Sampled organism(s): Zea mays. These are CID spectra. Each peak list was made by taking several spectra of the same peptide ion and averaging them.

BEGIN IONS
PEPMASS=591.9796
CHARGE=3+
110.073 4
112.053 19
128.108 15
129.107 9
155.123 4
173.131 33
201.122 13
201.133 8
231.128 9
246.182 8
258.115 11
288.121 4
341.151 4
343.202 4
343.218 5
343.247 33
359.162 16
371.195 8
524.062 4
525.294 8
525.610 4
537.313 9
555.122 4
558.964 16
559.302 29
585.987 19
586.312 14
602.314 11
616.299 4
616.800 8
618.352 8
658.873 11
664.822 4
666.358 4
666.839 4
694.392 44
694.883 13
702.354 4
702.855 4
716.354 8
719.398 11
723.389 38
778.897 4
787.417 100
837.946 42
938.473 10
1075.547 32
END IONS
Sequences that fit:
- VTGEAIKHSQGEGHPVK (prob. 99%)
Mods: none
Elemental formula: C76H124N24O25
Calculated monoisotopic mass: 1772.9169 Da
Intensity explained: 80%
Residues the ladder does not order: G3-E4, S9-Q10, G13-H14, V16-K17
Peak annotations: [(110.07, "imm. H"), (129.11, "y_1-H2O"), (173.13, "a_2"), (201.12, "b_2"), (246.18, "y_2"), (258.12, "int. GEA"), (288.12, "int. TGE"), (343.25, "y_3"), (359.16, "int. TGEA"), (371.20, "int. GEAI"), (537.31, "y_5"), (558.96, "y_16³⁺"), (559.30, "y_16³⁺ isotope"), (585.99, "parent-H2O³⁺"), (586.31, "parent-NH3³⁺"), (602.31, "y_11²⁺"), (658.87, "y_12²⁺"), (666.36, "y_6"), (694.39, "y_13²⁺"), (694.88, "y_13²⁺ isotope"), (716.35, "b_14²⁺"), (723.39, "y_7"), (778.90, "y_15-NH3²⁺"), (787.42, "y_15²⁺"), (837.95, "y_16²⁺"), (938.47, "y_9"), (1075.55, "y_10")]